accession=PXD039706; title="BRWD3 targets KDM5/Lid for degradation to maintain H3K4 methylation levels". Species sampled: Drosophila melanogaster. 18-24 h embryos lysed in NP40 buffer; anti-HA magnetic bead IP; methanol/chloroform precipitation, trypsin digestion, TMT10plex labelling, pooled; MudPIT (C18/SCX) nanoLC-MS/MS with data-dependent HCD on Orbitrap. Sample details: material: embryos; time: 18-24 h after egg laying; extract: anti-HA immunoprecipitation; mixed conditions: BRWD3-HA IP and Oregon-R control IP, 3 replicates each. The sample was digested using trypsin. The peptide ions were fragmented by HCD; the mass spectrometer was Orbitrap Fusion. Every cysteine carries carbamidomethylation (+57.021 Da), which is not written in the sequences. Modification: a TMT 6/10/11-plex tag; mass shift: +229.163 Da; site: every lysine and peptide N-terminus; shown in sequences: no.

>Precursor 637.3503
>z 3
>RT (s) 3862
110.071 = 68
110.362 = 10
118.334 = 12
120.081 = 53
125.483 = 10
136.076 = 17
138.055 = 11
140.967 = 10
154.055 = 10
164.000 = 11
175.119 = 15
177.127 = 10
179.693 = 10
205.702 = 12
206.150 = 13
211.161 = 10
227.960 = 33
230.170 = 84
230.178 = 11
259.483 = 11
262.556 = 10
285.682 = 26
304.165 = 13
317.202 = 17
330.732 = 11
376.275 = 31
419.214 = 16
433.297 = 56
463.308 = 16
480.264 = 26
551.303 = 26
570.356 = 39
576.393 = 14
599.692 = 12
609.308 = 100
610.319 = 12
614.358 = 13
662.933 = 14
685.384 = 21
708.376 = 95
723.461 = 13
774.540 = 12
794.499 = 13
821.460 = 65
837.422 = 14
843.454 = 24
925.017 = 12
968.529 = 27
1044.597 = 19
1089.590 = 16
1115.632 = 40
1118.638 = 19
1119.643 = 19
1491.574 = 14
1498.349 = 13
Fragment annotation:
609.308,b3
708.376,b4
230.170,cleaved tag
110.071,imm(H)
821.460,b5
433.297,y2
120.081,imm(F)
570.356,y3
376.275,y1
968.529,b6
285.682,y3^2
843.454,y6
685.384,y4
136.076,imm(Y)
1089.590,y8
304.165,internal-FVG
Proposed sequence: TYDVIFVGTDHGK
Confidence: almost certain, 99%
Also possible: none
PTMs: only the fixed ones; Molecular formula: C82[13C]8H138N18[15N]2O25; Intensity explained: 56%; Order not fixed by the main ion series: T1-D3, G8-T9